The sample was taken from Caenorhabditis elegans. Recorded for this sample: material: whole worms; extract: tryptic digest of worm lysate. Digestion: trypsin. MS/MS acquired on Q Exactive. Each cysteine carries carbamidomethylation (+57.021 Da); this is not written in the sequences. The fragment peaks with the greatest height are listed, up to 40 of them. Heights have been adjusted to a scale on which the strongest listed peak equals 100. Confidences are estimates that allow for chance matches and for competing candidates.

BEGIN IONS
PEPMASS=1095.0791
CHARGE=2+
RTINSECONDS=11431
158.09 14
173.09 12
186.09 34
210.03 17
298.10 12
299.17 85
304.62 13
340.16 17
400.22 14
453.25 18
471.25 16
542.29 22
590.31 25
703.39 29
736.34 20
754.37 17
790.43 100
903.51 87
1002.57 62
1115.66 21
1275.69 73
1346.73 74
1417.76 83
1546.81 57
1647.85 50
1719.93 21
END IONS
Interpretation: NAITAATEAACLVLSIDQTVK [very high]
Modifications: only the fixed ones | Theoretical neutral mass: 2188.1409 Da | Precursor error: +1.2 ppm | Backbone bonds with an ion: 15 of 20 | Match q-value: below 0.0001 | From protein: T-complex protein 1 subunit eta (cct-7, Q9TZS5) | Organism: Caenorhabditis elegans | Precursor neutral mass: 2188.144 Da
Fragment annotation:
790.43 → y_7
903.51 → y_8
299.17 → b_3
1417.76 → y_13
1346.73 → y_12
1275.69 → y_11
1002.57 → y_9
1546.81 → y_14
1647.85 → y_15
186.09 → b_2
703.39 → y_6
590.31 → y_5
542.29 → b_6
1115.66 → y_10
453.25 → b_5-18
754.37 → b_8-18
471.25 → b_5
158.09 → a_2
400.22 → b_4
173.09 → internal-TA